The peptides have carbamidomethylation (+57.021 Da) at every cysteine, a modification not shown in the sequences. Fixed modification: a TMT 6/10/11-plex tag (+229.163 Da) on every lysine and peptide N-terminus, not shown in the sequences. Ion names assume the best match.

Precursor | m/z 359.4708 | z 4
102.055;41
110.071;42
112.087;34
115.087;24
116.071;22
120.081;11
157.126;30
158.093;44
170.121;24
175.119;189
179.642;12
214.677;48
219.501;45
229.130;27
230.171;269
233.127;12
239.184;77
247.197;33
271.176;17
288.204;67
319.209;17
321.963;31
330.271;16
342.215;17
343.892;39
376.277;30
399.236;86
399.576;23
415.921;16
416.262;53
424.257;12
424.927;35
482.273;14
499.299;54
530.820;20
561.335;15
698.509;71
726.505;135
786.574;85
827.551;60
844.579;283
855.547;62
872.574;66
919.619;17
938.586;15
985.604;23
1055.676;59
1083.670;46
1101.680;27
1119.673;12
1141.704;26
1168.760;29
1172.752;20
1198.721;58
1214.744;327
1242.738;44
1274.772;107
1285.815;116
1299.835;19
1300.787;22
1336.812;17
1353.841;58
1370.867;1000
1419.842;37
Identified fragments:
* 175.119 = y1+ +R
* 288.204 = y2+ +L
* 416.262 = y3+ +Q
* 872.574 = b3+ +RKE
* 158.093 = y1-NH3+
* 271.176 = y2-NH3+
* 399.236 = y3-NH3+
* 499.299 = y4-CH4SO+
* 985.604 = y6-CH4SO+
* 726.505 = b2-NH3+
* 855.547 = b3-NH3+
* 1083.670 = b5-CH4SO+
* 1242.738 = b6-H2O+
* 844.579 = a3+
* 102.055 = imm. E
* 112.087 = imm. R-NH3
* 230.171 = intact tag
Best hit: RKEM[+15.9949]QLR
Probability correct: 98%
Molecular formula: C55[13C]8H113N17[15N]2O16S
Precursor error: -0.1 ppm
Matched intensity: 34%
Bonds covered: 4 of 6
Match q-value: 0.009
Source protein: Splicing factor, proline- and glutamine-rich (SFPQ, P23246)
Position in protein: 560-566
Observed mass: 1433.854 Da
Residues the ladder does not order: R1-E3

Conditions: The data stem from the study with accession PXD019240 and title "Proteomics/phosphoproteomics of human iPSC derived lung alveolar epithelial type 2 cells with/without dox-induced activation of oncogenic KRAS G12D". Taxon: Homo sapiens. The sample: strain: iPSC line with NKX2-1 GFP and SFTPC tdTomato reporters; material: iPSC-derived alveolar epithelial type 2 cells; genotype: doxycycline-inducible KRAS G12D in AAVS1; extract: whole proteome; tmt mix: doxycycline vs vehicle. Proteolytic enzyme: trypsin. MS used: Q Exactive HF-X. The software merged each recognised isotope cluster into one peak at charge 1.